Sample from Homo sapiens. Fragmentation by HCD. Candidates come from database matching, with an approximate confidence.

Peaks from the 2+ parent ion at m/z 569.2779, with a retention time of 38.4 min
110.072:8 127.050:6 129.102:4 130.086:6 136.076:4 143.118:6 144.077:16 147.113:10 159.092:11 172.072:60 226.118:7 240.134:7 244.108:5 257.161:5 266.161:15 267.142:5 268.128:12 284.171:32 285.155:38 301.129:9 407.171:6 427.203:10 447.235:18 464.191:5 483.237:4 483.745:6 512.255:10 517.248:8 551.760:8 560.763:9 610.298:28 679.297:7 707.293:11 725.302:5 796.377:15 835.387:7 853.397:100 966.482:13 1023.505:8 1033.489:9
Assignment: NGLGWYYHK
Conf.: confident
Modified residues: none; Theoretical neutral mass: 1136.5403 Da; Precursor mass error: +0.8 ppm; Matched intensity: 84%; Bond coverage: 8 of 8; Source protein: Protein sel-1 homolog 3 (SEL1L3, Q68CR1); Measured neutral mass: 1136.541 Da
Annotation:
110.072 8 Imm-H
127.050 6 unknown
129.102 4 y1-H2O
130.086 6 y1-NH3
136.076 4 Imm-Y
143.118 6 unknown
144.077 16 a2
147.113 10 y1
159.092 11 Imm-W
172.072 60 b2
226.118 7 unknown
240.134 7 unknown
244.108 5 int(GW)
257.161 5 a3
266.161 15 y2-H2O
267.142 5 b3-H2O
268.128 12 b3-NH3
284.171 32 y2
285.155 38 b3
301.129 9 int(YH)
407.171 6 int(GWY)
427.203 10 y6^2
447.235 18 y3
464.191 5 int(YYH)
483.237 4 unknown
483.745 6 y7^2
512.255 10 y8^2
517.248 8 unknown
551.760 8 unknown
560.763 9 precursor-NH3^2
610.298 28 y4
679.297 7 unknown
707.293 11 unknown
725.302 5 unknown
796.377 15 y5
835.387 7 unknown
853.397 100 y6
966.482 13 y7
1023.505 8 y8
1033.489 9 unknown